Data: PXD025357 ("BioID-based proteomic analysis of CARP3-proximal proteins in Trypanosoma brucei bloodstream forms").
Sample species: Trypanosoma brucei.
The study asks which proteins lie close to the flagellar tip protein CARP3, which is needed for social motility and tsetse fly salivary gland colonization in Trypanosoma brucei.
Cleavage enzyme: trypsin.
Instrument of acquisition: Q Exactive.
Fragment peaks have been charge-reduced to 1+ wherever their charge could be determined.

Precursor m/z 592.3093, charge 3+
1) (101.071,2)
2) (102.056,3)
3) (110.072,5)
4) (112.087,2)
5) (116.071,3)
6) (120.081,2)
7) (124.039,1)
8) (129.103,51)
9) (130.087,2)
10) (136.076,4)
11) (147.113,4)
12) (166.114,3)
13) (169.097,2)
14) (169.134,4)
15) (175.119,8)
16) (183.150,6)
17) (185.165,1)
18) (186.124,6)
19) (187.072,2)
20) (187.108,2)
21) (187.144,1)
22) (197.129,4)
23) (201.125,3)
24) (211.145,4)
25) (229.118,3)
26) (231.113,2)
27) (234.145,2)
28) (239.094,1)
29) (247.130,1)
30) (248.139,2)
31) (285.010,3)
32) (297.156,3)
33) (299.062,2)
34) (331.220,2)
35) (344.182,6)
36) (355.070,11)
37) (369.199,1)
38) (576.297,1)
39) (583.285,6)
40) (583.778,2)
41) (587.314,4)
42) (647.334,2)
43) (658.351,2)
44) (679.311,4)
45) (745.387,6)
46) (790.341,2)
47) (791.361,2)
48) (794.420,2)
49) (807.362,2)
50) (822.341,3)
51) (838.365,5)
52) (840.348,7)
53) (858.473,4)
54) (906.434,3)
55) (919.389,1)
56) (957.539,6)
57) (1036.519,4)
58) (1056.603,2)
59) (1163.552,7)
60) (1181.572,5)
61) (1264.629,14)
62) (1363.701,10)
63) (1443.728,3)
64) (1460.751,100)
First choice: EGKPVVEVEYQGERR (firm)
Modified residues: none | Chemical formula: C76H123N23O26 | Monoisotopic mass: 1773.9010 Da | Mass error: +2.9 ppm | Backbone bonds with an ion: 8 of 14 | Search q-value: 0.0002 | Source protein: Heat shock 70 kDa protein, putative (Tb07.29K4.620, Q57VR7) | Position in protein: 97-111 | Residues the ladder does not order: E1-G2, V8-E13
Fragment annotation:
1) (101.071,2) = immonium Q
2) (102.056,3) = a1
3) (110.072,5) = none
4) (112.087,2) = immonium R-NH3
5) (116.071,3) = none
6) (120.081,2) = none
7) (124.039,1) = none
8) (129.103,51) = none
9) (130.087,2) = none
10) (136.076,4) = immonium Y
11) (147.113,4) = none
12) (166.114,3) = y2(2+)
13) (169.097,2) = none
14) (169.134,4) = internal PV-CO
15) (175.119,8) = y1
16) (183.150,6) = none
17) (185.165,1) = none
18) (186.124,6) = internal GK
19) (187.072,2) = b2
20) (187.108,2) = none
21) (187.144,1) = none
22) (197.129,4) = internal PV
23) (201.125,3) = internal VE-CO
24) (211.145,4) = none
25) (229.118,3) = internal VE
26) (231.113,2) = none
27) (234.145,2) = none
28) (239.094,1) = none
29) (247.130,1) = none
30) (248.139,2) = none
31) (285.010,3) = none
32) (297.156,3) = b3-H2O
33) (299.062,2) = none
34) (331.220,2) = y2
35) (344.182,6) = none
36) (355.070,11) = none
37) (369.199,1) = none
38) (576.297,1) = none
39) (583.285,6) = y9(2+)
40) (583.778,2) = none
41) (587.314,4) = none
42) (647.334,2) = none
43) (658.351,2) = none
44) (679.311,4) = none
45) (745.387,6) = none
46) (790.341,2) = none
47) (791.361,2) = none
48) (794.420,2) = none
49) (807.362,2) = none
50) (822.341,3) = none
51) (838.365,5) = none
52) (840.348,7) = none
53) (858.473,4) = none
54) (906.434,3) = none
55) (919.389,1) = none
56) (957.539,6) = none
57) (1036.519,4) = y8
58) (1056.603,2) = none
59) (1163.552,7) = none
60) (1181.572,5) = none
61) (1264.629,14) = y10
62) (1363.701,10) = y11
63) (1443.728,3) = y12-NH3
64) (1460.751,100) = y12